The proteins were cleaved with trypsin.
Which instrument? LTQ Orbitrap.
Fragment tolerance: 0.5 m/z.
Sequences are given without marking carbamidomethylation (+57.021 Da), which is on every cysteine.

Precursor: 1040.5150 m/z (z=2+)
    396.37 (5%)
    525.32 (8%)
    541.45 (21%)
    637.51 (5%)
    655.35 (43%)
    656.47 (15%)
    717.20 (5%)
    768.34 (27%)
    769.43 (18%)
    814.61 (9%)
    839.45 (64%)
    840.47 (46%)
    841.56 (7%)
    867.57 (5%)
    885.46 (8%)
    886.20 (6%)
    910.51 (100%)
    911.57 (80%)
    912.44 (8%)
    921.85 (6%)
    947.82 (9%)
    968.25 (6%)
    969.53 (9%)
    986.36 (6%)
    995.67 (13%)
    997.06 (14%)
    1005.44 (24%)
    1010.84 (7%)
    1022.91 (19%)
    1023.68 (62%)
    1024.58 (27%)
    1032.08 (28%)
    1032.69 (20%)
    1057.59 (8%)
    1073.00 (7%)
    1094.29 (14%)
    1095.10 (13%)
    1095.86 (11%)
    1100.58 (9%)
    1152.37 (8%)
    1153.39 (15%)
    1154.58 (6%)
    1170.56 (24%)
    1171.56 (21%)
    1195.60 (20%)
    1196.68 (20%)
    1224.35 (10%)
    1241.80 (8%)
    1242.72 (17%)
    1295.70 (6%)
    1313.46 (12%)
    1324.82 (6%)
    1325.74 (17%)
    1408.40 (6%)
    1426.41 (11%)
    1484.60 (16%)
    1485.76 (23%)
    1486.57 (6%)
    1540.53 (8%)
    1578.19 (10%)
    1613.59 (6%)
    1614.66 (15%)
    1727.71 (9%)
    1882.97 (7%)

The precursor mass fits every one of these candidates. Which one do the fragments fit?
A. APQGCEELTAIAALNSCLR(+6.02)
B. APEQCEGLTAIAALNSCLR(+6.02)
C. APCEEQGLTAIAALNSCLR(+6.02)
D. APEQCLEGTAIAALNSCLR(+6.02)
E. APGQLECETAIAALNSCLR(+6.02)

Option E. Matched b and y ions stand at 14 for A, 14 for B, 14 for C, 14 for D and 17 for E.

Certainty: 99%
Marked peaks:
  541.45 y4
  637.51 y5-H2O
  655.35 y5
  656.47 y5 13C
  768.34 y6
  839.45 y7
  867.57 b8-H2O
  885.46 b8
  910.51 y8
  968.25 b9-H2O
  969.53 b9-NH3
  986.36 b9
  1005.44 y18++ or y9-H2O
  1023.68 y9
  1024.58 y9 13C
  1057.59 b10
  1153.39 b11-NH3
  1154.58 b11-NH3 13C
  1170.56 b11
  1171.56 b11 13C
  1195.60 y11
  1241.80 b12
  1295.70 b13-NH3
  1324.82 y12
  1484.60 y13
  1613.59 y14
  1882.97 b18-NH3